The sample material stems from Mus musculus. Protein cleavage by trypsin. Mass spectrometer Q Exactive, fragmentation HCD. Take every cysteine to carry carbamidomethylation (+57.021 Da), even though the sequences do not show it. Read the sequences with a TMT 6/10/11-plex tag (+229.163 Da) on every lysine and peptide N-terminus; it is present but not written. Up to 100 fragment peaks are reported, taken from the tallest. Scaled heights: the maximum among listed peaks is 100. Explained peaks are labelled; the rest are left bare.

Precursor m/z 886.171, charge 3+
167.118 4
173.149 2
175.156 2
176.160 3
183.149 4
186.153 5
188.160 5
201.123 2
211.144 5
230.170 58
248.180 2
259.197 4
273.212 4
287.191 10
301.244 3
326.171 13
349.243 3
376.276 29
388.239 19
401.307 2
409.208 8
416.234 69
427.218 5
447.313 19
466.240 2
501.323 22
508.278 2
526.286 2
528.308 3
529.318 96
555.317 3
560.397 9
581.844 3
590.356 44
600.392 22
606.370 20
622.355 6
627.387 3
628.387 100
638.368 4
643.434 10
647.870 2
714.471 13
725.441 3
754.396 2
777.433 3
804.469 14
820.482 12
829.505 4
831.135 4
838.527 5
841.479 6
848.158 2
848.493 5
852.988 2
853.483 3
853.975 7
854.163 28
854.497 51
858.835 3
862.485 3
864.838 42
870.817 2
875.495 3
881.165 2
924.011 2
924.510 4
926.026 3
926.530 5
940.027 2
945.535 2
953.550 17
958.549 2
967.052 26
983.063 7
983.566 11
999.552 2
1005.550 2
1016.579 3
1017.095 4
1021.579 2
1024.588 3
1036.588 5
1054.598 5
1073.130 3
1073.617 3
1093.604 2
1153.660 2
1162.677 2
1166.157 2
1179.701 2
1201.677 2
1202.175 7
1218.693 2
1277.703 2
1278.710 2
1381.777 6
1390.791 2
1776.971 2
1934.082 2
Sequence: unassigned